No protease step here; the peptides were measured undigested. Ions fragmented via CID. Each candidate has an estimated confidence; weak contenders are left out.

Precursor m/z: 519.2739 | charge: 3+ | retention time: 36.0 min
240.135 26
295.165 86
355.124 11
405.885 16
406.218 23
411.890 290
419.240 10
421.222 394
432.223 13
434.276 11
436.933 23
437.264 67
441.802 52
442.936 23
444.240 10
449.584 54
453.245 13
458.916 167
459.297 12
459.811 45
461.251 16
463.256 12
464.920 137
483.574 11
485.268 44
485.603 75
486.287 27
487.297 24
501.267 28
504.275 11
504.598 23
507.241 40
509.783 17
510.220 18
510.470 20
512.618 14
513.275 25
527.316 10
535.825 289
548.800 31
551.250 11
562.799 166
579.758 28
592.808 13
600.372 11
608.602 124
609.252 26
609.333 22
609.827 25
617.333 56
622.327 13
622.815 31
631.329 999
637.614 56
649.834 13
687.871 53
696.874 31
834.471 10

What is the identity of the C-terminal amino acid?
Y (tyrosine).

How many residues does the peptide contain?
It has 13 residues.

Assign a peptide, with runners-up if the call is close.
TRNPQTARQAHLY
Estimated probability: 0.99
Close rivals: none

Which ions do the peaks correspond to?
295.165 y2; 421.222 y7-NH3++; 432.223 y3; 463.256 b8++; 513.275 precursor-H2O+++; 562.799 b10++; 592.808 y10++; 622.327 b11-H2O++; 622.815 b11-NH3++; 649.834 y11++; 687.871 b12++